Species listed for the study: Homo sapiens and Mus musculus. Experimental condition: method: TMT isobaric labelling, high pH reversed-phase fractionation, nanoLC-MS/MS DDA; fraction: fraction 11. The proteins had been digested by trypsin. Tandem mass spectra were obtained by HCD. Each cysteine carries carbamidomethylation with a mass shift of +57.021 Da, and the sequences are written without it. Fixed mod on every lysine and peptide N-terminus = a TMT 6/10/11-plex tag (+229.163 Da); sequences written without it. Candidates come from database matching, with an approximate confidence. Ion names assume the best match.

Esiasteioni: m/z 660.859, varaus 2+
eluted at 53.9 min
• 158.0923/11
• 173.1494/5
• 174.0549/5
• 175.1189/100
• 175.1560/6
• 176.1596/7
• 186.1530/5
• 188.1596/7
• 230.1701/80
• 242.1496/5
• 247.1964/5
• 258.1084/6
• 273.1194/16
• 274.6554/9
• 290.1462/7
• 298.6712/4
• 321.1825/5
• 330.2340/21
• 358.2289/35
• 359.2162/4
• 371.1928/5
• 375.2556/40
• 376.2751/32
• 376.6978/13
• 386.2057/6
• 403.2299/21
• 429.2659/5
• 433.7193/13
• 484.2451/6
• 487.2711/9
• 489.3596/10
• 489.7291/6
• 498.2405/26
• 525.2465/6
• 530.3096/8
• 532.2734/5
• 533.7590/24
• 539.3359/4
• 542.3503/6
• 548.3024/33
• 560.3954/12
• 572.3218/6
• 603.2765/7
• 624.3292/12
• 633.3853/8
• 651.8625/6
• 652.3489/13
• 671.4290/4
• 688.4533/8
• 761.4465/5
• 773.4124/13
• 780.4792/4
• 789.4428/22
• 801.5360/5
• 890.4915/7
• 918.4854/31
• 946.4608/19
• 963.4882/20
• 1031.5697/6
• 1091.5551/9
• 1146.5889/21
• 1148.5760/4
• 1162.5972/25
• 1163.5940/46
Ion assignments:
175.1189: y1
290.1462: y2
403.2299: y3
532.2734: y4
773.4124: y6
963.4882: y7
358.2289: b1
548.3024: b2
789.4428: b4
918.4854: b5
1031.5697: b6
1146.5889: b7
158.0923: y1-17
273.1194: y2-17
386.2057: y3-17
946.4608: y7-17
330.2340: a1
633.3853: a3
761.4465: a4
890.4915: a5
652.3489: precursor-17^2
242.1496: internal LQ
258.1084: internal QE
371.1928: internal LQE
230.1701: whole tag
First choice: QW(kyn)LQEIDR (very likely)
Intensity explained: 55%
Bond coverage: 6 of 7
Order not shown by the fragments: L3-Q4